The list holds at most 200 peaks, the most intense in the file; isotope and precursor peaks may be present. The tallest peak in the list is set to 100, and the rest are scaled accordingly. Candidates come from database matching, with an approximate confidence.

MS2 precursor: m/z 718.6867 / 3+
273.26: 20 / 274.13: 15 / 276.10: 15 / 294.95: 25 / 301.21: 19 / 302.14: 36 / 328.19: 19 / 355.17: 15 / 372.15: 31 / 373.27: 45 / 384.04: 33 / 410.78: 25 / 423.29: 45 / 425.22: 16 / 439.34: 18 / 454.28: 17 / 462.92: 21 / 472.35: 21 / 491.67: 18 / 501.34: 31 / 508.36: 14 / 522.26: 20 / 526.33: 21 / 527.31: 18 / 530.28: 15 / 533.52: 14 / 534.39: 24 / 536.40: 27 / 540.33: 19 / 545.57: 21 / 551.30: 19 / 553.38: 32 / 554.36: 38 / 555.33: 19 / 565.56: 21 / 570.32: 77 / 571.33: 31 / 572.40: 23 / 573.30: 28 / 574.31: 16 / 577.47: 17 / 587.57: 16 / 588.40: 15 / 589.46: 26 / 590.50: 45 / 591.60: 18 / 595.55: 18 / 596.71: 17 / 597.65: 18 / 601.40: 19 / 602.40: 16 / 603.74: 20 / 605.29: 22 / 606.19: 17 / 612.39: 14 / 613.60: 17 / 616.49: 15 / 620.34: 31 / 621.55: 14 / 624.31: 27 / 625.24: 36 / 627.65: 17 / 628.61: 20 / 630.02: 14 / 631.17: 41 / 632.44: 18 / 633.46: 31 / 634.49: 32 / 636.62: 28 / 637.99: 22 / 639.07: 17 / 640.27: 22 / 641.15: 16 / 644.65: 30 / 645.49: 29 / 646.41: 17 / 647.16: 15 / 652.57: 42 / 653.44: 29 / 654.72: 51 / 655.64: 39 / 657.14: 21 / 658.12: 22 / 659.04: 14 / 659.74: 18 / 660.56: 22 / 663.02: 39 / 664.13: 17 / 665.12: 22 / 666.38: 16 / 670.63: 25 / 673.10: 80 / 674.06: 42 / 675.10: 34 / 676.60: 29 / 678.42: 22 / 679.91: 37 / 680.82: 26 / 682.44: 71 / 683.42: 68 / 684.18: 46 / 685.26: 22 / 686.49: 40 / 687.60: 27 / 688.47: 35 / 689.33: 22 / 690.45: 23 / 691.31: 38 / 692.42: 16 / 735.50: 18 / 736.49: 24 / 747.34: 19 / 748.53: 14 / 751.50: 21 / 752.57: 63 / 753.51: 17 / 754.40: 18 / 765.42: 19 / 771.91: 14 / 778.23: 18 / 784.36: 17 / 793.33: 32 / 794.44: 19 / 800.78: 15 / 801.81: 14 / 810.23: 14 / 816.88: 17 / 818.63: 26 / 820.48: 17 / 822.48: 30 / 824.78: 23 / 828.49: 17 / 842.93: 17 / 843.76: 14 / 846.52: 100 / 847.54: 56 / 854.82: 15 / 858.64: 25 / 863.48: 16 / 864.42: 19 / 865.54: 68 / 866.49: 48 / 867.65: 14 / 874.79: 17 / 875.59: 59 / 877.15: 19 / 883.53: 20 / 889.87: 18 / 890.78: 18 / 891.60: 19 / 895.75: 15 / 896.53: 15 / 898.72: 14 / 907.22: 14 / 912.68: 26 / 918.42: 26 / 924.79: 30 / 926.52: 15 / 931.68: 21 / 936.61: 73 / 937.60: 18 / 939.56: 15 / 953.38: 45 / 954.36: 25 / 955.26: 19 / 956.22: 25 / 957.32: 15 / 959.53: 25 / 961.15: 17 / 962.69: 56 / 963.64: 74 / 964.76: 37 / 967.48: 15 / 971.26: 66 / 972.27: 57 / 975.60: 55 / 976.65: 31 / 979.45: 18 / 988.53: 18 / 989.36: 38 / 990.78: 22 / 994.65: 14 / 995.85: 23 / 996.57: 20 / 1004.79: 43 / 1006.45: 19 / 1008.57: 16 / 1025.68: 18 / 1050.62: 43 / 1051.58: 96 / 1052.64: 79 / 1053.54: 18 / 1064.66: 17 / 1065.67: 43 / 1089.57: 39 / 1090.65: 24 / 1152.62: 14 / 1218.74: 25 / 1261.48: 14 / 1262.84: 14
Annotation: 423.29 y3, 533.52 b10^2+, 534.39 b5-18, 570.32 y4, 571.33 y4 13C, 590.50 b11^2+, 735.50 b7-17, 751.50 y12^2+, 752.57 b7, 753.51 b7 13C, 828.49 y6-18, 846.52 y6, 847.54 y6 13C, 865.54 b8, 936.61 b9, 937.60 b9 13C, 975.60 y7, 976.65 y7 13C, 1004.79 b17^2+, 1065.67 b10, 1089.57 y8, 1090.65 y8 13C
First choice: VISN(deam)HTVLAENEEFFFEK - very likely, 90%
Elemental formula: C99H144N22O32 | Share of listed intensity explained: 17% | From protein: Dihydrolipoamide dehydrogenase (pdhD, Q5ZZX0) | Residues: 114-131 | Protein's organism: Mesomycoplasma hyopneumoniae | Residues whose order the peaks leave open: V1-T6, E13-F14, F16-E17

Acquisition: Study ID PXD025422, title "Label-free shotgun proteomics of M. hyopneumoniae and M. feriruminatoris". The study covers Mesomycoplasma hyopneumoniae 232 and Mycoplasma feriruminatoris. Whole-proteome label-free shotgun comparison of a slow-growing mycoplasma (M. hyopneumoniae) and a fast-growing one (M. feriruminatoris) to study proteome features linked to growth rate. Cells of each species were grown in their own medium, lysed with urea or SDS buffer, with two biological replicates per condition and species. The sample was digested using trypsin. Spectra were acquired by CID fragmentation; the instrument was LTQ Orbitrap Velos. Low-resolution MS/MS; allow 0.5 m/z on fragment masses.